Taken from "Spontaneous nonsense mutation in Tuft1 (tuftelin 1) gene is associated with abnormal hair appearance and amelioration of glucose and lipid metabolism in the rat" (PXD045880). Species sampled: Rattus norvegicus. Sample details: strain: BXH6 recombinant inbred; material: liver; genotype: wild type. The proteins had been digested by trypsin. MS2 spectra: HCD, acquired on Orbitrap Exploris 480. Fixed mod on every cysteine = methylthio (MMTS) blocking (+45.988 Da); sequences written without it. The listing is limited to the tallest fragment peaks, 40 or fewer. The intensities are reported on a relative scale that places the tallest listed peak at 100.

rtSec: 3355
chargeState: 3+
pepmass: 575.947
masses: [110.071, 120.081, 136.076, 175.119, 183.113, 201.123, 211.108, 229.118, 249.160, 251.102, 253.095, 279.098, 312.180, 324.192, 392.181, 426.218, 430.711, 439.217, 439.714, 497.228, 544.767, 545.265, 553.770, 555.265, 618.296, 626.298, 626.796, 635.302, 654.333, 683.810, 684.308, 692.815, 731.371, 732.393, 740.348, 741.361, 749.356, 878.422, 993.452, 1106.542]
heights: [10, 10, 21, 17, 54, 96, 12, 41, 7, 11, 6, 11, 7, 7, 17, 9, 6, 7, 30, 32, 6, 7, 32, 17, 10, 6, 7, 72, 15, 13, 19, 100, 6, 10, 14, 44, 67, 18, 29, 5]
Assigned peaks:
| m/z | ion |
|---|---|
| 175.119 | y1 +R |
| 312.180 | y2 +H |
| 426.218 | y3 +N |
| 555.265 | y4 +E |
| 654.333 | y5 +V |
| 741.361 | y6 +S |
| 878.422 | y7 +H |
| 439.714 | y7²⁺ |
| 993.452 | y8 +D |
| 497.228 | y8²⁺ |
| 1106.542 | y9 +I |
| 553.770 | y9²⁺ |
| 635.302 | y10²⁺ +Y |
| 692.815 | y11²⁺ +D |
| 749.356 | y12²⁺ +L |
| 229.118 | b2 +EV |
| 430.711 | y7-H2O²⁺ |
| 544.767 | y9-H2O²⁺ |
| 626.298 | y10-H2O²⁺ |
| 683.810 | y11-H2O²⁺ |
| 684.308 | y11-NH3²⁺ |
| 740.348 | y12-H2O²⁺ |
| 211.108 | b2-H2O |
| 324.192 | b3-H2O |
| 439.217 | b4-H2O |
| 201.123 | a2 |
| 251.102 | internal DY-CO |
| 253.095 | internal DH |
| 279.098 | internal DY |
| 392.181 | internal LDY |
| 110.071 | imm H |
| 136.076 | imm Y |
| 545.265 | y9-H2O²⁺+i |
| 626.796 | y10-H2O²⁺+i |
Top candidate: EVLDYIDHSVENHR
Estimated confidence: 0.99
Molecular formula: C74H112N22O26
Calculated monoisotopic mass: 1724.8118 Da
Matched intensity: 89%
Bonds covered: 12 of 13
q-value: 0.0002
Protein's organism: Rattus norvegicus
Measured neutral mass: 1724.819 Da